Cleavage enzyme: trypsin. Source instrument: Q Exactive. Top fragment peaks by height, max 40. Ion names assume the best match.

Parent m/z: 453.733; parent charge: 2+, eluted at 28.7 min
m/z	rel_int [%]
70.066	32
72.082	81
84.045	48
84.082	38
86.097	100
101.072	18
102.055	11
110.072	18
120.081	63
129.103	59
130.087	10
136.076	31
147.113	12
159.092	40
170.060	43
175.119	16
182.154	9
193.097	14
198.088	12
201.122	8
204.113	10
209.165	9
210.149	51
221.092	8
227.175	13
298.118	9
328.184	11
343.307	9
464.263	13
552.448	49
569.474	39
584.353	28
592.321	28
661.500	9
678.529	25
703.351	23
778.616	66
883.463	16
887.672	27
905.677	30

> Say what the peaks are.
  84.045 imm Q-NH3
  101.072 imm Q
  120.081 imm F
  159.092 imm W
  175.119 y1
  298.118 b2-NH3
  464.263 y4
  592.321 y5
  703.351 y6-NH3

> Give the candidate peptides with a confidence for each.
WQQFAAR
Chance of being right: 0.98

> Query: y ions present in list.
y1, y4 and y5.

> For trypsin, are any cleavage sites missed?
None present.

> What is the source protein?
Ribosome biogenesis regulatory protein (RRS1, A0A1D8PCC8), residues 114 to 120.